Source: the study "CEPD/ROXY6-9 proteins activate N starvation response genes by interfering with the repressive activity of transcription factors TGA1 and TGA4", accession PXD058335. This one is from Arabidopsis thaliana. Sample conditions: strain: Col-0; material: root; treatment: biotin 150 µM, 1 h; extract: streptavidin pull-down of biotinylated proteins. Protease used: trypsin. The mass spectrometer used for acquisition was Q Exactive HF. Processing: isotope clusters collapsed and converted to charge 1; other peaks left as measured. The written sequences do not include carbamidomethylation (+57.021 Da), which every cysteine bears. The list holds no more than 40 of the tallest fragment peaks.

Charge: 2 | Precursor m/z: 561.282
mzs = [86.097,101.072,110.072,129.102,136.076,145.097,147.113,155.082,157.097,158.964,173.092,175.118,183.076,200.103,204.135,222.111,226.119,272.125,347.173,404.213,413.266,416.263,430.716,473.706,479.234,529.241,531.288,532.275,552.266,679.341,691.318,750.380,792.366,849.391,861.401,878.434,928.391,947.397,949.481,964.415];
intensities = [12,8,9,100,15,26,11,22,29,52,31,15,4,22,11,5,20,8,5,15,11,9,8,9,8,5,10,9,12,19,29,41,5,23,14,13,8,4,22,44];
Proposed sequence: ATAQAFQAEGK, very high, 99%
Modified residues: none; Calculated mass: 1120.5513 Da; Intensity explained: 52%; Backbone bonds with an ion: 8 of 10; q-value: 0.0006; Precursor neutral mass: 1120.549 Da; Residues the ladder does not order: A1-T2, A8-E9
Fragment matches: 101.072 is imm. Q, 129.102 is y1-H2O, 145.097 is a2, 147.113 is y1, 155.082 is b2-H2O, 173.092 is b2, 204.135 is y2, 226.119 is b3-H2O, 347.173 is internal QAF, 404.213 is y4, 430.716 is y8-H2O++, 532.275 is y5, 679.341 is y6, 750.380 is y7, 861.401 is y8-NH3, 878.434 is y8, 949.481 is y9